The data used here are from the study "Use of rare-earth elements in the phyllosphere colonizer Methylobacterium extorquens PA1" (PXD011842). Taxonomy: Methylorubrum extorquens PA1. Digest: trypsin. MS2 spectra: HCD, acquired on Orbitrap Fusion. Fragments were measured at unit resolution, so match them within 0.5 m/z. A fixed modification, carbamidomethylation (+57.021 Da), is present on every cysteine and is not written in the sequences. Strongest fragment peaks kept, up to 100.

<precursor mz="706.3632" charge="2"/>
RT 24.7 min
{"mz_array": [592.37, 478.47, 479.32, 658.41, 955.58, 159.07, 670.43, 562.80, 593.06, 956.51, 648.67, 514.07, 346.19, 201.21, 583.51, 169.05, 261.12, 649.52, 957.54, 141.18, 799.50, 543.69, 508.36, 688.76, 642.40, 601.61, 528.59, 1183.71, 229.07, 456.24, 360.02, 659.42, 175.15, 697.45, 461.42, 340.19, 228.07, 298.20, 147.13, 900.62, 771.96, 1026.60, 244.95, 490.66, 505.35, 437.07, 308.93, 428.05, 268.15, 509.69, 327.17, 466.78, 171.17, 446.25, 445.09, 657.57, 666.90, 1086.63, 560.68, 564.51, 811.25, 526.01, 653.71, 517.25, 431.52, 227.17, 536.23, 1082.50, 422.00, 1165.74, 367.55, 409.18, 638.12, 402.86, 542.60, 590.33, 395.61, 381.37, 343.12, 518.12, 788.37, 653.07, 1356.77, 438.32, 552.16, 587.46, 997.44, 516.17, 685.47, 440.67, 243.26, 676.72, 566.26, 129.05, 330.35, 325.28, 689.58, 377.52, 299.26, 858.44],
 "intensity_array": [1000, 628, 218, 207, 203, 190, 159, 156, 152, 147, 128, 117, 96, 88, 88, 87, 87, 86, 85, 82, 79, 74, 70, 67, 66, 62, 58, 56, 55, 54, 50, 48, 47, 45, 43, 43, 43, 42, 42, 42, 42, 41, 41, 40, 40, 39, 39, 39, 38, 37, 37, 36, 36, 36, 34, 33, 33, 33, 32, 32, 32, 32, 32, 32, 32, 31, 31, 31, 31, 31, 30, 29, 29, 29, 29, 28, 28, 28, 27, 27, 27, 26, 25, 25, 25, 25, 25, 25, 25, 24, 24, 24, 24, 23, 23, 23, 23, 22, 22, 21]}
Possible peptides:
1) DLPEGTEPGRGGVK (prob. 99%)
Elemental formula: C59H98N18O22
Matched intensity: 25%
Bonds covered: 7 of 13
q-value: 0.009
From protein: Peptidase M3 (BK022_06555, A0A1S1P7Z5)
Taxon: Methylorubrum extorquens
Precursor neutral mass: 1410.712 Da
Peaks accounted for:
* 147.13 = y1
* 201.21 = a2
* 298.20 = a3
* 583.51 = y12-H2O^2
* 592.37 = y12^2
* 648.67 = y13^2
* 670.43 = y7
* 799.50 = y8
* 900.62 = y9
* 1086.63 = y11
* 1183.71 = y12